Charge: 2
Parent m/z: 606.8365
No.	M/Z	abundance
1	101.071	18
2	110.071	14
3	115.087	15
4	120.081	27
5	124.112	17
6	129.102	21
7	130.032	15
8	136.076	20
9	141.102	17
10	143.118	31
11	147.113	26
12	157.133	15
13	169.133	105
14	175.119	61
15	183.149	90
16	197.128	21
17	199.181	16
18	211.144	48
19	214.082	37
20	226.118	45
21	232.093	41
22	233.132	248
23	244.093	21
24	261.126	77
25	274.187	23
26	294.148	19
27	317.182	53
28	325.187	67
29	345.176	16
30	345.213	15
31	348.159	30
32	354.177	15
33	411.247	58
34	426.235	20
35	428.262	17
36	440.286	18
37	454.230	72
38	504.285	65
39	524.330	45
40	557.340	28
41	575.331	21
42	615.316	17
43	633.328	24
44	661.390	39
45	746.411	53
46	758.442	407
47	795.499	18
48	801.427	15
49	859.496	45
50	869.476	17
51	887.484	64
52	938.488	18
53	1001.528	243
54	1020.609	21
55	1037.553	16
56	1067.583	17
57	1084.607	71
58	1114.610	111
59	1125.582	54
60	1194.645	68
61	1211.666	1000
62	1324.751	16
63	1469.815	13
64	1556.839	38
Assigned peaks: 1084.607 -> y(9), 504.285 -> y(4), 746.411 -> y(6), 859.496 -> y(7), 226.118 -> b(3), 147.113 -> y(1), 633.328 -> y(5), 129.102 -> y(1)-H2O, 1020.609 -> y(9)-CH4SO, 294.148 -> y(2), 440.286 -> y(4)-CH4SO, 101.071 -> a(2), 795.499 -> y(7)-CH4SO, 615.316 -> y(5)-H2O, 1067.583 -> y(9)-NH3, 354.177 -> b(4)
Best hit: AGPQLLEPIM[Oxidation]K
Chance of being right: 0.90
Matched intensity: 12%
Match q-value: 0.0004

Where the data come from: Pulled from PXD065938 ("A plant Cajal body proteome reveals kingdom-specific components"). The sample under study is from Nicotiana benthamiana. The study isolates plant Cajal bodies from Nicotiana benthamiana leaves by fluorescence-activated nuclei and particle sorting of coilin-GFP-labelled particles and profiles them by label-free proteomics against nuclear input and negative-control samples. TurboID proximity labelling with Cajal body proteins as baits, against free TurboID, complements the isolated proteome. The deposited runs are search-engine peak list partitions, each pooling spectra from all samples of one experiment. Conditions of this sample: material: leaf nuclear fractions and isolated Cajal bodies; extract: fluorescence-activated sorted nuclei and particles, crosslink reversed; method: label-free, Orbitrap Exploris 480, top20 HCD; pooled peak list. For digestion, trypsin was used. Fragments with a clear isotope pattern were recalculated as singly charged ions.